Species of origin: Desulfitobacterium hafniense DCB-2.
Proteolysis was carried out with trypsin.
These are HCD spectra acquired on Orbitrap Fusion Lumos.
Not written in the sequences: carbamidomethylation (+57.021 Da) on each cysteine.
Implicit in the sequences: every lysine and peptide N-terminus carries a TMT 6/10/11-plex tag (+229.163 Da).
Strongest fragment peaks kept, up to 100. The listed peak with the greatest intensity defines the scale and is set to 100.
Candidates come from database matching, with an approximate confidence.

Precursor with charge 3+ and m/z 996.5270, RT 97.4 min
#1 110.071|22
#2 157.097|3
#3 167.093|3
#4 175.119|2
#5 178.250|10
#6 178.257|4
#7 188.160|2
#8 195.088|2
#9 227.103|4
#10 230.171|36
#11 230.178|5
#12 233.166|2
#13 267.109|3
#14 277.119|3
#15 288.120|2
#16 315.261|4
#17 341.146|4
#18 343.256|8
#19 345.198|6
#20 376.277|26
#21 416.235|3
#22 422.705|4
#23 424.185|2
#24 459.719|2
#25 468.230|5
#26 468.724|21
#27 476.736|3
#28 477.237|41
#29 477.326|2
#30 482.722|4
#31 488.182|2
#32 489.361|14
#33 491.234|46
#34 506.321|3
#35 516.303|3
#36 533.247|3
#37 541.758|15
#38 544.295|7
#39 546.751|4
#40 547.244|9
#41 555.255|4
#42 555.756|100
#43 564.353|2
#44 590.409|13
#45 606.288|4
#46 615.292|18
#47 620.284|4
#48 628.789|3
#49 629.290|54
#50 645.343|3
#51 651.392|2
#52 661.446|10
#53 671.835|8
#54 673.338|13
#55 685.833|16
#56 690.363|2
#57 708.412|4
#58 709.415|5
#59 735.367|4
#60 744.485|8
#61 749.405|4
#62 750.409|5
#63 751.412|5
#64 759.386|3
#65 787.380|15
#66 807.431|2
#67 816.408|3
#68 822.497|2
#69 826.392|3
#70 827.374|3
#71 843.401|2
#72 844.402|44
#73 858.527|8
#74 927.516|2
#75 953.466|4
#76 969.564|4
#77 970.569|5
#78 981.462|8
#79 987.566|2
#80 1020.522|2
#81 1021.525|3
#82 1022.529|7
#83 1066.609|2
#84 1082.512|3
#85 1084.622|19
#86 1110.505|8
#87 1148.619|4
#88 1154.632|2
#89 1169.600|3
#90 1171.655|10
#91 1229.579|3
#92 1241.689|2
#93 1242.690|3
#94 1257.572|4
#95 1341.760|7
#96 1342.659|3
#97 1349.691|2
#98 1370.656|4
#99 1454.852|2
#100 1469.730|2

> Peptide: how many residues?
It has 23 residues.

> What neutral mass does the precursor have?
Applying (m/z − 1.00728) × 3 yields 2986.559 Da.

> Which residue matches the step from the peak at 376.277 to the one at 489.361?
It works out to 113.084, which fits leucine or isoleucine (L/I) (residue mass 113.084).

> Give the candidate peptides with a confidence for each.
DAQENGHEFIVLGISPENM(ox)ATLK
Assignment confidence: high, 99%
Lower-ranked matches: none

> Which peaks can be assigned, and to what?
b8 2+ 555.756
b9 2+ 629.290
b7 2+ 491.234
b6 844.402
tag ion 230.171
y1 376.277
imm. H 110.071
y8-CH4SO 1084.622
b10 2+ 685.833
b5 787.380
y2 489.361
b4 673.338
y3 590.409
y9-CH4SO 1171.655
y4 661.446
b8-NH3 2+ 547.244
y6-CH4SO 858.527
y5-CH4SO 744.485
b8 1110.505
b7 981.462
y11-CH4SO 1341.760
b3 544.295
b1 345.198
y12-NH3 2+ 751.412
b8-H2O 2+ 546.751
b11 2+ 735.367
int PEN 341.146
b9 1257.572
b10 1370.656
b9-H2O 2+ 620.284
int PE 227.103
y8 1148.619
a7 953.466
b7-NH3 2+ 482.722
b2 416.235
int HE 267.109
a5 759.386
a4 645.343
int GH-CO 167.093
a9 1229.579
a3 516.303
a8 1082.512
a6 816.408
b6-H2O 826.392
a10 1342.659
b6-NH3 827.374
int EF 277.119
int GH 195.088
y12-CH4SO 1454.852
b11 1469.730
y7-CH4SO 987.566
int PENM(ox) 488.182

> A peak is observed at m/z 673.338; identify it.
Assignment for m/z 673.338: b4, i.e. the first 4 residues (DAQE), charge 1+.

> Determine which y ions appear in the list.
y1, y2, y3, y4 and y8.

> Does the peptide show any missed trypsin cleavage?
Missed cleavages: none.